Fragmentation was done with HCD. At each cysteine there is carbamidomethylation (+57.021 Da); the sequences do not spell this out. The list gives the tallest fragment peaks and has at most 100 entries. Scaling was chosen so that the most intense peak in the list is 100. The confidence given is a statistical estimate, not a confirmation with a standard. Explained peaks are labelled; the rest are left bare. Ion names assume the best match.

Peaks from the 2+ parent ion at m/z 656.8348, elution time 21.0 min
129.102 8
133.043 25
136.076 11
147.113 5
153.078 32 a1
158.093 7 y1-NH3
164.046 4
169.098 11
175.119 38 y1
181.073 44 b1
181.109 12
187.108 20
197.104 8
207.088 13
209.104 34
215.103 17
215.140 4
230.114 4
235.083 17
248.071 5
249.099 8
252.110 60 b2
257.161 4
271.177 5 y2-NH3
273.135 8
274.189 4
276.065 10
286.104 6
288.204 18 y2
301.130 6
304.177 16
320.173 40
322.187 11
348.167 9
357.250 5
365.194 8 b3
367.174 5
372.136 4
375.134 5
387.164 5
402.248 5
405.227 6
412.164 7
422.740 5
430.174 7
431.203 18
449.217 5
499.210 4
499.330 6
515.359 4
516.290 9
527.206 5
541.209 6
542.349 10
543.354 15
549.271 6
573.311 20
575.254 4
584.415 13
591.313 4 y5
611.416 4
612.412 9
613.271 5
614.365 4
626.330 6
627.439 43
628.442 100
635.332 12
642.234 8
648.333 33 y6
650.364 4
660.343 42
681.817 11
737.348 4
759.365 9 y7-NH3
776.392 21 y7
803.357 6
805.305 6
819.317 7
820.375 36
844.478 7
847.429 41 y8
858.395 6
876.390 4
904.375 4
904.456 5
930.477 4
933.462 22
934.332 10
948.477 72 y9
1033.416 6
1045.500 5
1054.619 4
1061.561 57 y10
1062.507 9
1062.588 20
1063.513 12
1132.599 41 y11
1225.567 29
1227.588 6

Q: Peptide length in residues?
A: Residue count: 12.

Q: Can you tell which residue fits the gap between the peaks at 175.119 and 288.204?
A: The match is leucine or isoleucine (L/I): gap 113.085, residue mass 113.084.

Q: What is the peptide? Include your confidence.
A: [Carbamyl]-HALTAQGSSELR (0.99)

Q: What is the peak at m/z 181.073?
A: The signal at m/z 181.073 is annotated b1: the first residue (H), charge 1+.

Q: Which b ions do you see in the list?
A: b1, b2 and b3.

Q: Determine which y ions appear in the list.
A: y1, y2, y5, y6, y7, y8, y9, y10 and y11.

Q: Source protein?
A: Ficolin-1 (FCN1, O00602), residues 194 to 205.